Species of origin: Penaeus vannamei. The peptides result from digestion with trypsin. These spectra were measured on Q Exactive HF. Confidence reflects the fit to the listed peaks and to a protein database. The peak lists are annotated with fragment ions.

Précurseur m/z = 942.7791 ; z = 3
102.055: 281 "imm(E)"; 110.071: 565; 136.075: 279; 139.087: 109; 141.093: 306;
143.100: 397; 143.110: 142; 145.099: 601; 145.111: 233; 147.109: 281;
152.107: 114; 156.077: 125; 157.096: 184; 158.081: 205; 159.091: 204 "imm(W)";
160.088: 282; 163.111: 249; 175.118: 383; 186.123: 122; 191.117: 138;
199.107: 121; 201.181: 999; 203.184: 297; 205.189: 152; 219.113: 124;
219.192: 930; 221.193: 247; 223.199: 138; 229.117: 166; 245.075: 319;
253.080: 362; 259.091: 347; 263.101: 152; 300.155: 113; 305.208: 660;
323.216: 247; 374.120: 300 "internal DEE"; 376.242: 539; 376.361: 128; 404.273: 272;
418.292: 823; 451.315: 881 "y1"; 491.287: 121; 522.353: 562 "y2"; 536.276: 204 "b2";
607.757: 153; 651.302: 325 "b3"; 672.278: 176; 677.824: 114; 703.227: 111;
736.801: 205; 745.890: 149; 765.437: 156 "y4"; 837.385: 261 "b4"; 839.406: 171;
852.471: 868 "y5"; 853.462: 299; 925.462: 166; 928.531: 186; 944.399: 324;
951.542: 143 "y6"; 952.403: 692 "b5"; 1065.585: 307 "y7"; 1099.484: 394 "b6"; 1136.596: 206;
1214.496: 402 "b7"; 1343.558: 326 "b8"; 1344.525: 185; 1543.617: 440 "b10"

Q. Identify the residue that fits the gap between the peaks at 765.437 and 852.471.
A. The gap comes to 87.034. The residue that fits is serine (S), residue mass 87.032.

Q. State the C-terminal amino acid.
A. Lysine, K.

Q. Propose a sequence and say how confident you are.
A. (itraq8)-AC(cam)DWDFDEEAFANVSNEAK(itraq8) [99%]

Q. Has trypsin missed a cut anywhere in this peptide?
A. No missed sites.

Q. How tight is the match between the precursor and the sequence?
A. The expected m/z is 942.7761, making the error +3.2 ppm.

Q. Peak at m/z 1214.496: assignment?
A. Peak at m/z 1214.496, assigned b7: the first 7 residues (ACDWDFD), charge 1+.

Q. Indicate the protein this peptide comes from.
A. Projectin (C7M84_009915, A0A423T5K0), residues 142 to 160.